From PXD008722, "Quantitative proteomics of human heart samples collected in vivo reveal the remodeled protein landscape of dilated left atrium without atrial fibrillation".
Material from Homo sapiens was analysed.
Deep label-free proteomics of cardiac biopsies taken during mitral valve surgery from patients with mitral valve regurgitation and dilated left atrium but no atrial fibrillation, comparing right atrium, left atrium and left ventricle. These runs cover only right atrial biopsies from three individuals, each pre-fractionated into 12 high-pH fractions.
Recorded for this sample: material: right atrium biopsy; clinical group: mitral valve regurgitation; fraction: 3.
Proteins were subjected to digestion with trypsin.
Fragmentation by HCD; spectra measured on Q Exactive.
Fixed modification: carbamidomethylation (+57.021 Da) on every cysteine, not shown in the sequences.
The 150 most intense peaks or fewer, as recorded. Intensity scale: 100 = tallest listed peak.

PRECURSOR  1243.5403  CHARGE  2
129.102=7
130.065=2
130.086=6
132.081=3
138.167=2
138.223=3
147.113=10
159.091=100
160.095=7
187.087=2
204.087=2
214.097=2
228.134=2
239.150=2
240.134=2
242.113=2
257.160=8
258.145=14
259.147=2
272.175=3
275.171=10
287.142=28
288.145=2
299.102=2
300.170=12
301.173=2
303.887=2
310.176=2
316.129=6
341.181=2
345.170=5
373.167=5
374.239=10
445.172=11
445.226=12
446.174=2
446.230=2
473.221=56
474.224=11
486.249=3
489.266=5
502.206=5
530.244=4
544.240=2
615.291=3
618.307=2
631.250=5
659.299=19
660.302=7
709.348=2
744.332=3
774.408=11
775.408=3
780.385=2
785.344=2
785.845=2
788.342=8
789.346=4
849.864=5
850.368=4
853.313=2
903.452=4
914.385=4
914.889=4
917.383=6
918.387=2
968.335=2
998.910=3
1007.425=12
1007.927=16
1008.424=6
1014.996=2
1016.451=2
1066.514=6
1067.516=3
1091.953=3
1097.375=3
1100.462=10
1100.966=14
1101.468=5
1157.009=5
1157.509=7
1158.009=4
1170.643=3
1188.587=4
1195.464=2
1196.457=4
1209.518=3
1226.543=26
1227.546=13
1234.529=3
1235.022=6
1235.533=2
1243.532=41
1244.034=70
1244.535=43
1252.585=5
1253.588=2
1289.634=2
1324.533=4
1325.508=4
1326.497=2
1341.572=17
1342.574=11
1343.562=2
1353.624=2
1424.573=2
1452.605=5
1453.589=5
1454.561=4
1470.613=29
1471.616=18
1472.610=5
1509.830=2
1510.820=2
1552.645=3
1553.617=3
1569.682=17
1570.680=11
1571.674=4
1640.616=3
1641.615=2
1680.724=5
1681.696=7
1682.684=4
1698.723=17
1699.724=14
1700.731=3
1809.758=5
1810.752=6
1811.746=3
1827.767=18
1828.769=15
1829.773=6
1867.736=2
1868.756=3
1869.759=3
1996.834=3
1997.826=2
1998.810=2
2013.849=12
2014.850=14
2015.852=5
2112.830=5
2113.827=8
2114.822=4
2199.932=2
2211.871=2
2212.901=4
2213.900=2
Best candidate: (ac)-MLWWEEVEDCYEREDVQK
ID confidence: very high, 99%
Modified residues: acetylation on the N-terminus; Chemical formula: C109H156N26O37S2; Theoretical neutral mass: 2485.0566 Da; Precursor error: +3.8 ppm; Explained intensity: 90%; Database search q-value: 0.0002; From protein: Dystrophin (DMD, P11532); Residues: 1-18; Stretches of unproven order: none
Ions assigned: 129.10 = y1-H2O; 130.09 = y1-NH3; 147.11 = y1; 159.09 = imm W; 160.10 = imm W iso1; 228.13 = int. VQ; 257.16 = y2-H2O; 258.15 = y2-NH3; 259.15 = y2-NH3 iso1; 272.18 = int. LW-CO; 275.17 = y2; 287.14 = b2; 288.15 = b2 iso1; 300.17 = int. LW; 301.17 = int. LW iso1; 316.13 = int. WE; 345.17 = int. WW-CO; 373.17 = int. WW; 374.24 = y3; 445.17 = int. WEE; 445.23 = a3; 446.17 = int. WEE iso1; 446.23 = a3 iso1; 473.22 = b3; 474.22 = b3 iso1; 486.25 = int. LWW; 489.27 = y4; 502.21 = int. WWE; 544.24 = int. WEEV; 615.29 = int. LWWE; 618.31 = y5; 631.25 = int. WWEE; 659.30 = b4; 660.30 = b4 iso1; 774.41 = y6; 775.41 = y6 iso1; 785.34 = y12++; 785.85 = y12++ iso1; 788.34 = b5; 789.35 = b5 iso1; 849.86 = y13++; 850.37 = y13++ iso1; 903.45 = y7; 914.39 = y14++; 914.89 = y14++ iso1; 917.38 = b6; 918.39 = b6 iso1; 998.91 = y15-NH3++; 1007.43 = y15++; 1007.93 = y15++ iso1; 1008.42 = y15++ iso2; 1016.45 = b7; 1066.51 = y8; 1067.52 = y8 iso1; 1091.95 = y16-NH3++; 1100.46 = y16++; 1100.97 = y16++ iso1; 1101.47 = y16++ iso2; 1157.01 = y17++; 1157.51 = y17++ iso1; 1158.01 = y17++ iso2; 1209.52 = y9-NH3; 1226.54 = y9; 1227.55 = y9 iso1; 1234.53 = p-H2O++; 1235.02 = p-NH3++; 1235.53 = p-NH3++ iso1; 1243.53 = p++; 1244.03 = p++ iso1; 1244.54 = p++ iso2; 1324.53 = y10-NH3; 1341.57 = y10; 1342.57 = y10 iso1; 1452.61 = y11-H2O; 1453.59 = y11-NH3; 1470.61 = y11; 1471.62 = y11 iso1; 1472.61 = y11 iso2; 1552.65 = y12-NH3; 1569.68 = y12; 1570.68 = y12 iso1; 1571.67 = y12 iso2; 1680.72 = y13-H2O; 1681.70 = y13-NH3; 1698.72 = y13; 1699.72 = y13 iso1; 1700.73 = y13 iso2; 1809.76 = y14-H2O; 1810.75 = y14-NH3; 1811.75 = y14-NH3 iso1; 1827.77 = y14; 1828.77 = y14 iso1; 1829.77 = y14 iso2; 1868.76 = b13; 1869.76 = b13 iso1; 1996.83 = y15-NH3; 1997.83 = y15-NH3 iso1; 2013.85 = y15; 2014.85 = y15 iso1; 2015.85 = y15 iso2; 2112.83 = b15; 2113.83 = b15 iso1; 2114.82 = b15 iso2; 2199.93 = y16